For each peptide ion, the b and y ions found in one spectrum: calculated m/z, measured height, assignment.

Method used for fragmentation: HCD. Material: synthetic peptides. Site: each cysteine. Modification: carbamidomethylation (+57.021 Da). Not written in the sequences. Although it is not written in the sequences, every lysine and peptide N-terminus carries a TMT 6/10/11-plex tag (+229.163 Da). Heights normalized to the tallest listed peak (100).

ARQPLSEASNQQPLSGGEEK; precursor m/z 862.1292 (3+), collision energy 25
<peaks>
m/z: 523.290 Int.: 31 = y8++
m/z: 706.378 Int.: 23 = b11++
m/z: 748.404 Int.: 23 = y5
m/z: 770.407 Int.: 100 = b12++
m/z: 835.436 Int.: 23 = y6
m/z: 875.476 Int.: 15 = b14++
m/z: 918.992 Int.: 15 = b15++
m/z: 1045.573 Int.: 62 = y8
m/z: 1539.808 Int.: 8 = b12
</peaks>

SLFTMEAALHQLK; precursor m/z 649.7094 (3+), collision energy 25
<peaks>
m/z: 376.276 Int.: 50 = y1
m/z: 377.742 Int.: 100 = y4++
m/z: 434.284 Int.: 17 = y5++
m/z: 489.360 Int.: 67 = y2
m/z: 505.321 Int.: 17 = y7++
m/z: 617.418 Int.: 100 = y3
m/z: 665.855 Int.: 67 = b10++
m/z: 729.884 Int.: 67 = b11++
m/z: 754.477 Int.: 67 = y4
m/z: 786.426 Int.: 33 = b12++
m/z: 938.485 Int.: 17 = b6
m/z: 1080.560 Int.: 50 = b8
m/z: 1193.644 Int.: 50 = b9
</peaks>

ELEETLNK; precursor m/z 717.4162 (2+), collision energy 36
<peaks>
m/z: 359.213 Int.: 100 = b1
m/z: 376.276 Int.: 47 = y1
m/z: 472.297 Int.: 46 = b2
m/z: 490.319 Int.: 55 = y2
m/z: 601.339 Int.: 62 = b3
m/z: 603.403 Int.: 39 = y3
m/z: 704.450 Int.: 55 = y4
m/z: 730.382 Int.: 57 = b4
m/z: 831.430 Int.: 58 = b5
m/z: 833.493 Int.: 43 = y5
m/z: 944.514 Int.: 36 = b6
m/z: 962.536 Int.: 37 = y6
m/z: 1058.557 Int.: 32 = b7
m/z: 1075.620 Int.: 55 = y7
</peaks>

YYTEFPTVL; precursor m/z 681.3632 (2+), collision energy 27
<peaks>
m/z: 132.102 Int.: 2 = y1
m/z: 231.170 Int.: 15 = y2
m/z: 393.234 Int.: 1 = b1
m/z: 429.271 Int.: 25 = y4
m/z: 556.297 Int.: 1 = b2
m/z: 576.339 Int.: 3 = y5
m/z: 657.345 Int.: 3 = b3
m/z: 786.387 Int.: 45 = b4
m/z: 933.456 Int.: 100 = b5
m/z: 1131.556 Int.: 20 = b7
m/z: 1230.624 Int.: 1 = b8
</peaks>

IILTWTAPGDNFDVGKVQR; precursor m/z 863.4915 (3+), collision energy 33
<peaks>
m/z: 175.119 Int.: 13 = y1
m/z: 303.178 Int.: 4 = y2
m/z: 343.254 Int.: 46 = b1
m/z: 380.256 Int.: 1 = y4++
m/z: 402.246 Int.: 4 = y3
m/z: 408.766 Int.: 6 = y5++
m/z: 456.338 Int.: 36 = b2
m/z: 458.301 Int.: 100 = y6++
m/z: 515.814 Int.: 5 = y7++
m/z: 569.422 Int.: 37 = b3
m/z: 589.348 Int.: 5 = y8++
m/z: 646.370 Int.: 86 = y9++
m/z: 670.470 Int.: 36 = b4
m/z: 703.883 Int.: 5 = y10++
m/z: 732.394 Int.: 2 = y11++
m/z: 759.504 Int.: 2 = y4
m/z: 780.920 Int.: 86 = y12++
m/z: 816.439 Int.: 24 = y13++
m/z: 856.549 Int.: 18 = b5
m/z: 866.963 Int.: 20 = y14++
m/z: 915.594 Int.: 10 = y6
m/z: 957.597 Int.: 20 = b6
m/z: 960.002 Int.: 17 = y15++
m/z: 1010.526 Int.: 17 = y16++
m/z: 1028.634 Int.: 21 = b7
m/z: 1030.621 Int.: 6 = y7
m/z: 1067.068 Int.: 14 = y17++
m/z: 1123.610 Int.: 16 = y18++
m/z: 1177.689 Int.: 3 = y8
m/z: 1207.678 Int.: 6 = b18++
m/z: 1291.732 Int.: 4 = y9
m/z: 1297.735 Int.: 6 = b10
m/z: 1406.759 Int.: 2 = y10
m/z: 1463.780 Int.: 2 = y11
m/z: 1560.833 Int.: 11 = y12
m/z: 1673.874 Int.: 1 = b13
</peaks>

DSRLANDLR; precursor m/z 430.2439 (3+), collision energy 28
<peaks>
m/z: 175.119 Int.: 4 = y1
m/z: 288.203 Int.: 52 = y2
m/z: 294.669 Int.: 2 = b3++
m/z: 345.197 Int.: 17 = b1
m/z: 443.751 Int.: 2 = b6++
m/z: 472.767 Int.: 27 = y8++
m/z: 501.264 Int.: 100 = b7++
m/z: 517.273 Int.: 1 = y4
m/z: 557.806 Int.: 3 = b8++
m/z: 588.310 Int.: 1 = y5
</peaks>

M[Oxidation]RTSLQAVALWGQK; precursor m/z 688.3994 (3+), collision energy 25
<peaks>
m/z: 317.681 Int.: 2 = b3++
m/z: 374.221 Int.: 15 = y4++
m/z: 376.276 Int.: 20 = y1
m/z: 430.763 Int.: 7 = y5++
m/z: 466.282 Int.: 2 = y6++
m/z: 481.768 Int.: 3 = b6++
m/z: 504.334 Int.: 17 = y2
m/z: 517.287 Int.: 9 = b7++
m/z: 561.356 Int.: 83 = y3
m/z: 566.821 Int.: 43 = b8++
m/z: 602.339 Int.: 51 = b9++
m/z: 658.882 Int.: 100 = b10++
m/z: 747.435 Int.: 61 = y4
m/z: 751.921 Int.: 41 = b11++
m/z: 780.432 Int.: 19 = b12++
m/z: 843.996 Int.: 3 = y13++
m/z: 844.461 Int.: 12 = b13++
m/z: 860.519 Int.: 17 = y5
m/z: 931.556 Int.: 24 = y6
m/z: 1030.625 Int.: 3 = y7
m/z: 1101.662 Int.: 3 = y8
m/z: 1132.635 Int.: 6 = b8
m/z: 1203.672 Int.: 7 = b9
m/z: 1316.756 Int.: 11 = b10
</peaks>